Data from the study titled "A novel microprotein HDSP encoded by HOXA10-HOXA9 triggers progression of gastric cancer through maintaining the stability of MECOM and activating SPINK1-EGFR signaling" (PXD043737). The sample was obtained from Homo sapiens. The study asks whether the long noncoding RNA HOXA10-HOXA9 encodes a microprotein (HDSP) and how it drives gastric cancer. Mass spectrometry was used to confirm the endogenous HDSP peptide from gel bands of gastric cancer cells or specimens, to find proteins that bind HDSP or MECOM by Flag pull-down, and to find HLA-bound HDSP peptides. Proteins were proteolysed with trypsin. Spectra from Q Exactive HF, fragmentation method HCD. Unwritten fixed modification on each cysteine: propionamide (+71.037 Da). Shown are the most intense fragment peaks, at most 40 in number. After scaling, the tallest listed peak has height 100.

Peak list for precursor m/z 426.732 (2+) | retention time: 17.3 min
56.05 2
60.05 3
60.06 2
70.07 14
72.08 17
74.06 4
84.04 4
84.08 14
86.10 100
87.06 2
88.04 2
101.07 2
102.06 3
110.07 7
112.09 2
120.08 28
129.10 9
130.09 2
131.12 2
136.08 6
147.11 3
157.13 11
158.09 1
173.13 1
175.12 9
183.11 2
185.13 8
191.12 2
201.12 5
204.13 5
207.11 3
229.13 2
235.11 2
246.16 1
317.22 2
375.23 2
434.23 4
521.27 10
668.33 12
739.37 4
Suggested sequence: LAFSSTAR - 99%
PTMs: none | Monoisotopic mass: 851.4501 Da | Backbone bonds with an ion: 6 of 7 | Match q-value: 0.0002
What each peak is: y1 = 175.12 | y2 = 246.16 | y4 = 434.23 | y5 = 521.27 | y6 = 668.33 | y7 = 739.37 | b2 = 185.13 | y1-NH3 = 158.09 | y2-NH3 = 229.13 | a2 = 157.13 | internal-FS-CO = 207.11 | internal-FS = 235.11 | immonium S = 60.05 | immonium T = 74.06 | immonium L/I = 86.10 | immonium R-NH3 = 112.09 | immonium F = 120.08